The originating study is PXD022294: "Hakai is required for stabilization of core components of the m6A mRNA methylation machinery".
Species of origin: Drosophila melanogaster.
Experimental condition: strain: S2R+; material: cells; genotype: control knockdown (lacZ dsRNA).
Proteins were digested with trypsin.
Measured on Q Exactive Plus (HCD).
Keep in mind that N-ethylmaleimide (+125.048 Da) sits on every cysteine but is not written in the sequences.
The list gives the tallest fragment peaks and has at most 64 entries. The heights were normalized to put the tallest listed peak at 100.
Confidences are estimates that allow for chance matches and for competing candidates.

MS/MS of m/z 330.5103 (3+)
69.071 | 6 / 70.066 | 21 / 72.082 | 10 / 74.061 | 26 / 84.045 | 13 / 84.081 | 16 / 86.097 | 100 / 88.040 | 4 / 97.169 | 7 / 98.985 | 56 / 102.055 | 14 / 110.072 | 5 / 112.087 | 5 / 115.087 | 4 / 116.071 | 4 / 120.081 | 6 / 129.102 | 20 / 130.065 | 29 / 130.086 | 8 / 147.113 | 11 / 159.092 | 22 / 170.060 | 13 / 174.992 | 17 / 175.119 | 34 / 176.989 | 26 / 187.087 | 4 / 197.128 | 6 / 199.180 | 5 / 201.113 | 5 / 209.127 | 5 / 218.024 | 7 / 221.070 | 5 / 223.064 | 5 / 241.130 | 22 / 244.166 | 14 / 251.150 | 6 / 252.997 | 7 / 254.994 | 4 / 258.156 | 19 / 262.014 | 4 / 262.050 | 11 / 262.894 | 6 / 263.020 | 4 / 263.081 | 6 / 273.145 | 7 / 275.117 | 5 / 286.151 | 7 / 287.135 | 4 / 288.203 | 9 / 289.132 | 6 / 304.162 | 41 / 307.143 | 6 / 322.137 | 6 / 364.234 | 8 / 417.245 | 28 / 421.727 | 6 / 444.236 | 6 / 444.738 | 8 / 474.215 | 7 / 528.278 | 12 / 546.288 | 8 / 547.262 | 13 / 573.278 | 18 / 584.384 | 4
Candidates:
1) TRWEIER [0.99]
Theoretical neutral mass: 988.5090 Da
Error: +0.0 ppm
Bonds covered: 6 of 6
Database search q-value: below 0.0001
Residues the ladder does not order: none
Peak assignments: 74.06 [a1], 84.05 [imm E-H2O], 86.10 [imm L/I], 102.06 [imm E], 112.09 [imm R-NH3], 159.09 [imm W], 175.12 [y1], 209.13 [y3^2+], 241.13 [b2-NH3], 258.16 [b2], 286.15 [y2-H2O], 287.14 [y2-NH3], 304.16 [y2], 417.25 [y3], 444.24 [b3], 444.74 [y6^2+], 528.28 [y4-H2O], 546.29 [y4], 573.28 [b4]